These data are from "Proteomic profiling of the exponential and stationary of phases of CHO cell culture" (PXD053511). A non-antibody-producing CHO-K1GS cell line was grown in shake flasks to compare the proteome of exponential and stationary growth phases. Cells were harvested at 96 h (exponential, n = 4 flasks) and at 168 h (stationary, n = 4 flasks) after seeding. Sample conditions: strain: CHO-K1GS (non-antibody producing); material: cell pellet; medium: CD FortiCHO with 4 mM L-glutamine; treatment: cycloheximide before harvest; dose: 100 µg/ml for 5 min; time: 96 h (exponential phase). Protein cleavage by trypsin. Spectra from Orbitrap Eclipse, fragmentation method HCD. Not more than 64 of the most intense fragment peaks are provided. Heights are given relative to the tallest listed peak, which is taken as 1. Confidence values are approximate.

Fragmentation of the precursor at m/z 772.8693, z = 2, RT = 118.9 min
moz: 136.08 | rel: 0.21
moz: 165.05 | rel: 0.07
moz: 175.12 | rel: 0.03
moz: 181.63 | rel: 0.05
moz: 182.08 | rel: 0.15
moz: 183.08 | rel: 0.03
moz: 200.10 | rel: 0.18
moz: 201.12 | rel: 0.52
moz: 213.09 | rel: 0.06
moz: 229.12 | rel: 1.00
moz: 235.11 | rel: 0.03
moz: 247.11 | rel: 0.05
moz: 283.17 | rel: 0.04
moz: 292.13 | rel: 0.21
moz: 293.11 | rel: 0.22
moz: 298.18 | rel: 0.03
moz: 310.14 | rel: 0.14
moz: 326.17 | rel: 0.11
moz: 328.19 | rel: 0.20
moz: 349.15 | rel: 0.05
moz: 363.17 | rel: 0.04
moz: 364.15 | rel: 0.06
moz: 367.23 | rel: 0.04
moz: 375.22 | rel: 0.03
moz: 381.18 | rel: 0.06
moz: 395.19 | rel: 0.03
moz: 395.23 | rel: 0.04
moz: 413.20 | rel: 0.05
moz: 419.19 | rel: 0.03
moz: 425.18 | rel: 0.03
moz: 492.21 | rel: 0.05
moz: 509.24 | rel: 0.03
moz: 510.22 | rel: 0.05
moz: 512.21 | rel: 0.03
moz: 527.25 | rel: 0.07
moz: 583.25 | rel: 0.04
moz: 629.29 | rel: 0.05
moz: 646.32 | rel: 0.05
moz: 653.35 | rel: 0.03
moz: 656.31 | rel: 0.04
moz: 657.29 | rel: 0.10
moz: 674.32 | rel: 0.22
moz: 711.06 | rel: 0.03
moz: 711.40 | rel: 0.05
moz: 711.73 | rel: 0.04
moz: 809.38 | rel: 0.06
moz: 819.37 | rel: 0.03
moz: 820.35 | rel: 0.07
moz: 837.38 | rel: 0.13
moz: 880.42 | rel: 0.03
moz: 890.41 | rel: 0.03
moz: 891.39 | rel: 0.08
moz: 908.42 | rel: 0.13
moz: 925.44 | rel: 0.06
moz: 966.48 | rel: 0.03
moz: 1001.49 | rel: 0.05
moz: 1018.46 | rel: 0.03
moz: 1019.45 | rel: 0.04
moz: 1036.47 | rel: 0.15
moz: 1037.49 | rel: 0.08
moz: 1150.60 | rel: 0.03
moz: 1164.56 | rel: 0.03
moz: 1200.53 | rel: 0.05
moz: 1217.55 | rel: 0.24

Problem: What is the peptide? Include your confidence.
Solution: DLVPDLSNFYAQY [99%]

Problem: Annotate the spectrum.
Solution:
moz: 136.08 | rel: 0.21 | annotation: Y immonium
moz: 165.05 | rel: 0.07 | annotation: n/a
moz: 175.12 | rel: 0.03 | annotation: n/a
moz: 181.63 | rel: 0.05 | annotation: n/a
moz: 182.08 | rel: 0.15 | annotation: y1
moz: 183.08 | rel: 0.03 | annotation: n/a
moz: 200.10 | rel: 0.18 | annotation: internal-AQ
moz: 201.12 | rel: 0.52 | annotation: a2
moz: 213.09 | rel: 0.06 | annotation: internal-PD
moz: 229.12 | rel: 1.00 | annotation: b2
moz: 235.11 | rel: 0.03 | annotation: internal-YA
moz: 247.11 | rel: 0.05 | annotation: n/a
moz: 283.17 | rel: 0.04 | annotation: n/a
moz: 292.13 | rel: 0.21 | annotation: y2-H2O
moz: 293.11 | rel: 0.22 | annotation: y2-NH3
moz: 298.18 | rel: 0.03 | annotation: n/a
moz: 310.14 | rel: 0.14 | annotation: y2
moz: 326.17 | rel: 0.11 | annotation: internal-PDL
moz: 328.19 | rel: 0.20 | annotation: b3
moz: 349.15 | rel: 0.05 | annotation: internal-SNF
moz: 363.17 | rel: 0.04 | annotation: y3-H2O
moz: 364.15 | rel: 0.06 | annotation: y3-NH3
moz: 367.23 | rel: 0.04 | annotation: n/a
moz: 375.22 | rel: 0.03 | annotation: n/a
moz: 381.18 | rel: 0.06 | annotation: y3
moz: 395.19 | rel: 0.03 | annotation: n/a
moz: 395.23 | rel: 0.04 | annotation: n/a
moz: 413.20 | rel: 0.05 | annotation: internal-PDLS
moz: 419.19 | rel: 0.03 | annotation: n/a
moz: 425.18 | rel: 0.03 | annotation: internal-NFY
moz: 492.21 | rel: 0.05 | annotation: n/a
moz: 509.24 | rel: 0.03 | annotation: n/a
moz: 510.22 | rel: 0.05 | annotation: n/a
moz: 512.21 | rel: 0.03 | annotation: internal-SNFY
moz: 527.25 | rel: 0.07 | annotation: internal-PDLSN
moz: 583.25 | rel: 0.04 | annotation: n/a
moz: 629.29 | rel: 0.05 | annotation: n/a
moz: 646.32 | rel: 0.05 | annotation: n/a
moz: 653.35 | rel: 0.03 | annotation: b6
moz: 656.31 | rel: 0.04 | annotation: n/a
moz: 657.29 | rel: 0.10 | annotation: n/a
moz: 674.32 | rel: 0.22 | annotation: internal-PDLSNF
moz: 711.06 | rel: 0.03 | annotation: n/a
moz: 711.40 | rel: 0.05 | annotation: n/a
moz: 711.73 | rel: 0.04 | annotation: n/a
moz: 809.38 | rel: 0.06 | annotation: n/a
moz: 819.37 | rel: 0.03 | annotation: n/a
moz: 820.35 | rel: 0.07 | annotation: n/a
moz: 837.38 | rel: 0.13 | annotation: n/a
moz: 880.42 | rel: 0.03 | annotation: n/a
moz: 890.41 | rel: 0.03 | annotation: n/a
moz: 891.39 | rel: 0.08 | annotation: n/a
moz: 908.42 | rel: 0.13 | annotation: n/a
moz: 925.44 | rel: 0.06 | annotation: n/a
moz: 966.48 | rel: 0.03 | annotation: n/a
moz: 1001.49 | rel: 0.05 | annotation: b9
moz: 1018.46 | rel: 0.03 | annotation: n/a
moz: 1019.45 | rel: 0.04 | annotation: n/a
moz: 1036.47 | rel: 0.15 | annotation: n/a
moz: 1037.49 | rel: 0.08 | annotation: n/a
moz: 1150.60 | rel: 0.03 | annotation: n/a
moz: 1164.56 | rel: 0.03 | annotation: b10
moz: 1200.53 | rel: 0.05 | annotation: y10-NH3
moz: 1217.55 | rel: 0.24 | annotation: y10

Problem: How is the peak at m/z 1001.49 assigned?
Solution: For m/z 1001.49, the assignment is b9: the first 9 residues (DLVPDLSNF), charge 1+.

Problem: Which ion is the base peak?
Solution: The ion b2 gives the peak at m/z 229.12; it corresponds to the first 2 residues (DL), charge 1+.